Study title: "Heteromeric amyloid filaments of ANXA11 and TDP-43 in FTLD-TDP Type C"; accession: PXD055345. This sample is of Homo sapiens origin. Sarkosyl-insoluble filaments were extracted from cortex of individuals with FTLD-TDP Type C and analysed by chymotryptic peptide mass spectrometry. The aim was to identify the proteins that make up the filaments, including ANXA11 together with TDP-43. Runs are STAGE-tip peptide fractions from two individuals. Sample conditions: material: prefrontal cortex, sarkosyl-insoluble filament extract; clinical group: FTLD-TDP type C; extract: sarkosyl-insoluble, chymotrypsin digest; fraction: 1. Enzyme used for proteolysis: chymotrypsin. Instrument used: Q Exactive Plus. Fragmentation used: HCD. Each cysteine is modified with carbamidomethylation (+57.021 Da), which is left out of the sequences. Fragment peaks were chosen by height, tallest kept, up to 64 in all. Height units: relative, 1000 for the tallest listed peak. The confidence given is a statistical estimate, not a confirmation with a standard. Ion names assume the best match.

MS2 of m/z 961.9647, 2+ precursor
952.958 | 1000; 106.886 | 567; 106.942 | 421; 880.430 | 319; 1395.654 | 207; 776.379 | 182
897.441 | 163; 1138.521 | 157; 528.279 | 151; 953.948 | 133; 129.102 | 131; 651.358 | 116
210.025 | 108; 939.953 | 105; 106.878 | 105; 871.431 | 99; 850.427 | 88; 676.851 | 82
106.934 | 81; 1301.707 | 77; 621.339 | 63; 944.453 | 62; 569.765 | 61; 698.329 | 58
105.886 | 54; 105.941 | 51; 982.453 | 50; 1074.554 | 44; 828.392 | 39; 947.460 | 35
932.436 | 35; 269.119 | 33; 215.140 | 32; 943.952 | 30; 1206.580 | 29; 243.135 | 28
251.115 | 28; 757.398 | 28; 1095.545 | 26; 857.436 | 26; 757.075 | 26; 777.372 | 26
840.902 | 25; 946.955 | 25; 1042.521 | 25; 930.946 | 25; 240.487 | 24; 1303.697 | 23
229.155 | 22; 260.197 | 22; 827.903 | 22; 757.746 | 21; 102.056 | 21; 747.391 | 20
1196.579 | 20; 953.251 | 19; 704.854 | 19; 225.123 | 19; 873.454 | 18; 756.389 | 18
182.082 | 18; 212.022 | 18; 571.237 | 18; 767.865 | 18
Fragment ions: 182.082 = y1 +Y | 571.237 = y6 | 828.392 = y8 +TR | 1395.654 = y14 | 698.329 = y14^2 | 776.379 = y15^2 +R | 840.902 = y16^2 +E | 897.441 = y17^2 +L | 243.135 = b2 +EL | 528.279 = b4 +ER | 982.453 = b9 | 1095.545 = b10 +I | 676.851 = b12^2 +TR | 871.431 = b17^2 | 767.865 = y15-NH3^2 | 225.123 = b2-H2O | 102.056 = a1 | 215.140 = a2 | 952.958 = p-H2O^2
Candidates: {"ELERPGGNEITRGGSTSY": "almost certain"}
PTMs: none
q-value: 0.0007
Protein: Fibrinogen alpha chain (FGA, P02671)
Taxon: Homo sapiens
Measured neutral mass: 1921.915 Da
Order not shown by the fragments: P5-E9, T11-R12, G13-S17